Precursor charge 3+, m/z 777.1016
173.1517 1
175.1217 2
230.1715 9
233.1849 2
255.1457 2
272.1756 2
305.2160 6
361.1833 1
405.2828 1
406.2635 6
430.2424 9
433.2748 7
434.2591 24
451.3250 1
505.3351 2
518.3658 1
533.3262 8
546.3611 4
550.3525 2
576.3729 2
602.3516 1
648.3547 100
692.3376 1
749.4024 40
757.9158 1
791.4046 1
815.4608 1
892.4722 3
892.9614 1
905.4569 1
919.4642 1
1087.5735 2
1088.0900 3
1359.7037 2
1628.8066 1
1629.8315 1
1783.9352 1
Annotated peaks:
  175.12 y1 +R
  272.18 y2 +P
  430.24 y4 +SA
  692.34 y6 +FD
  791.40 y7 +V
  919.46 y8 +Q
  757.92 y10²⁺ +K[TMTpro]Y
  1783.94 y13 +PGD
  892.47 y13²⁺
  433.27 b1 +[TMTpro]-Q
  546.36 b2 +I
  815.46 b5 +PGD
  255.15 y2-NH3
  749.40 y10-NH3²⁺
  405.28 a1
  518.37 a2
  305.22 tag ion
Interpretation: [TMTpro]-QIPGDK[TMTpro]YQVFDSAPR
Reliability: confident, 99%
Next best: none in contention
Formula: C93[13C]14H167N23[15N]4O30; Error: +4.6 ppm; Intensity explained: 33%; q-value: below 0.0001; From protein: Ephexin-1 (Ngef, Q8CHT1); Taxon: Mus musculus

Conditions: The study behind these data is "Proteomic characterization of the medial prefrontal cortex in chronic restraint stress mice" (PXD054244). The biological material was derived from Mus musculus. Sample conditions: material: medial prefrontal cortex. Proteins were subjected to digestion with trypsin. For these measurements the instrument was Orbitrap Fusion Lumos.